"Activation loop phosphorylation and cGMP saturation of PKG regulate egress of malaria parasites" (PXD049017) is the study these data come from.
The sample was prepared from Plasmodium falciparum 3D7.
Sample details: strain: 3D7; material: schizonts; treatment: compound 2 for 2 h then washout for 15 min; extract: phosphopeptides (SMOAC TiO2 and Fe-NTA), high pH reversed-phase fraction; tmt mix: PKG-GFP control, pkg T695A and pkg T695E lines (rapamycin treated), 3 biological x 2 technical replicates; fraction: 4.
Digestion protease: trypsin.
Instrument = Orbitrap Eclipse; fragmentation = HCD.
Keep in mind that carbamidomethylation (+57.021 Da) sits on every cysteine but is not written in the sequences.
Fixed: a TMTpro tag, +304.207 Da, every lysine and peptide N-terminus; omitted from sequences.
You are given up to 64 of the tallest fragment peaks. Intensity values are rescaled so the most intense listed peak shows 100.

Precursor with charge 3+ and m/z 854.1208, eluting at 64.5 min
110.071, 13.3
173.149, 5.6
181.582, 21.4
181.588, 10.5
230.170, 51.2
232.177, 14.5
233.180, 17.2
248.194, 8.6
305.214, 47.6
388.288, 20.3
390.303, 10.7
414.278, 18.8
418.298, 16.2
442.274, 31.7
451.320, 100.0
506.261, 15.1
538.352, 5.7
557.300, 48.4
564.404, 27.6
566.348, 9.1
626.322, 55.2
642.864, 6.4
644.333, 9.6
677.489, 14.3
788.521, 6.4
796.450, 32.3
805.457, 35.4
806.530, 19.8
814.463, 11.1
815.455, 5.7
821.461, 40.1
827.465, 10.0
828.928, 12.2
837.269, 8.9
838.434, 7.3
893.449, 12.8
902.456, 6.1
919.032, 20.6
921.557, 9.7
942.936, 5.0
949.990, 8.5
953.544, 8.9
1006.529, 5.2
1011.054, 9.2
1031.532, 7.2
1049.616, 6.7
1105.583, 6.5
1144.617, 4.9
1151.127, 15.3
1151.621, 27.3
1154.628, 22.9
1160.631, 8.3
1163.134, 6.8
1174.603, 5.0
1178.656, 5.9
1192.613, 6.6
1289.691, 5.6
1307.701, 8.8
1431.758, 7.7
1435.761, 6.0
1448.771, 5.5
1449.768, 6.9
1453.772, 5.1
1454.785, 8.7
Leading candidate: HDS[+79.9663]PKEEQDELIK 99%
Mods: phosphorylation on S3; Calculated mass: 2559.3403 Da; Mass error: +0.1 ppm; Cleavages seen: 11 of 12; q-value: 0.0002; From protein: Uncharacterized protein (PF3D7_0824800, Q8IB82); Neutral mass: 2559.341 Da; Order not shown by the fragments: P4-K5
Explained peaks:
110.071, 13.3 = H immonium
173.149, 5.6 = ?
181.582, 21.4 = ?
181.588, 10.5 = ?
230.170, 51.2 = ?
232.177, 14.5 = ?
233.180, 17.2 = ?
248.194, 8.6 = ?
305.214, 47.6 = intact tag
388.288, 20.3 = ?
390.303, 10.7 = ?
414.278, 18.8 = a_1+
418.298, 16.2 = ?
442.274, 31.7 = b_1+
451.320, 100.0 = y_1+
506.261, 15.1 = ?
538.352, 5.7 = ?
557.300, 48.4 = b_2+
564.404, 27.6 = y_2+
566.348, 9.1 = ?
626.322, 55.2 = b_3-H3PO4+
642.864, 6.4 = b_6-H3PO4++
644.333, 9.6 = ?
677.489, 14.3 = y_3+
788.521, 6.4 = y_4-H2O+
796.450, 32.3 = ?
805.457, 35.4 = ?
806.530, 19.8 = y_4+
814.463, 11.1 = ?
815.455, 5.7 = ?
821.461, 40.1 = prec-H3PO4+++
827.465, 10.0 = ?
828.928, 12.2 = b_9-H3PO4++
837.269, 8.9 = ?
838.434, 7.3 = ?
893.449, 12.8 = b_10-H3PO4++
902.456, 6.1 = ?
919.032, 20.6 = y_10++
921.557, 9.7 = y_5+
942.936, 5.0 = ?
949.990, 8.5 = b_11-H3PO4++
953.544, 8.9 = y_11-H3PO4++
1006.529, 5.2 = b_12-H3PO4++
1011.054, 9.2 = y_12-H3PO4++
1031.532, 7.2 = internal-PKEEQD
1049.616, 6.7 = y_6+
1105.583, 6.5 = ?
1144.617, 4.9 = ?
1151.127, 15.3 = ?
1151.621, 27.3 = ?
1154.628, 22.9 = ?
1160.631, 8.3 = ?
1163.134, 6.8 = ?
1174.603, 5.0 = ?
1178.656, 5.9 = y_7+
1192.613, 6.6 = ?
1289.691, 5.6 = y_8-H2O+
1307.701, 8.8 = y_8+
1431.758, 7.7 = ?
1435.761, 6.0 = ?
1448.771, 5.5 = ?
1449.768, 6.9 = ?
1453.772, 5.1 = ?
1454.785, 8.7 = ?